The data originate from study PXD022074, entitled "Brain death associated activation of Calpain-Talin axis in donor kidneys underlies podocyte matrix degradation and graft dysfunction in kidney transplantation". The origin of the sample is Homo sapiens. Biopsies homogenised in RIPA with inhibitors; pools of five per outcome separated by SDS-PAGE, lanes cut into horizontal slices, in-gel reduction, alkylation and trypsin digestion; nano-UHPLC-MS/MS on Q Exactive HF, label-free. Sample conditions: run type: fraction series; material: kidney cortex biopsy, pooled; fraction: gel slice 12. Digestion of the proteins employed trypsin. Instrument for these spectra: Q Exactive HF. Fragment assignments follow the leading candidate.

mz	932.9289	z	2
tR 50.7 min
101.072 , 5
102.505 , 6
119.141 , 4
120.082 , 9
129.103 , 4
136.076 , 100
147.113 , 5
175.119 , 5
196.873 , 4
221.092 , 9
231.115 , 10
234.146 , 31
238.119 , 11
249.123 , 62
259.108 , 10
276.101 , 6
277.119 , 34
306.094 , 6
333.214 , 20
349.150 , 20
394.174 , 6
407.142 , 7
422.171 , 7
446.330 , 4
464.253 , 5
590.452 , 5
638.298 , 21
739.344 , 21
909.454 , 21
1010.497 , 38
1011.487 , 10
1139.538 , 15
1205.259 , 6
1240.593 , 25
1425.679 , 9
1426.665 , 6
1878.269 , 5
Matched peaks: 147.113 -> y1, 234.146 -> y2, 333.214 -> y3, 464.253 -> y4, 638.298 -> y5, 739.344 -> y6, 909.454 -> y8, 1010.497 -> y9, 1139.538 -> y10, 1240.593 -> y11, 1425.679 -> y13, 277.119 -> b2, 129.103 -> y1-H2O, 259.108 -> b2-H2O, 422.171 -> b3-H2O, 249.123 -> a2, 221.092 -> internal YG, 231.115 -> internal MV, 276.101 -> internal TC(+71.04), 306.094 -> internal C(+71.04)M, 349.150 -> internal YGQ, 407.142 -> internal TC(+71.04)M, 101.072 -> Imm-Q, 120.082 -> Imm-F, 136.076 -> Imm-Y
Possible sequences:
- EFYGQTETGLTC(+71.04)MVSK (good)
Mods: propionamide on C12
Elemental formula: C80H125N19O28S2
Theoretical neutral mass: 1863.8383 Da
Mass error: +2.7 ppm
Intensity explained: 88%
Bonds covered: 12 of 15
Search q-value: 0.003
Residues the ladder does not order: E1-F2, G4-Q5, G9-L10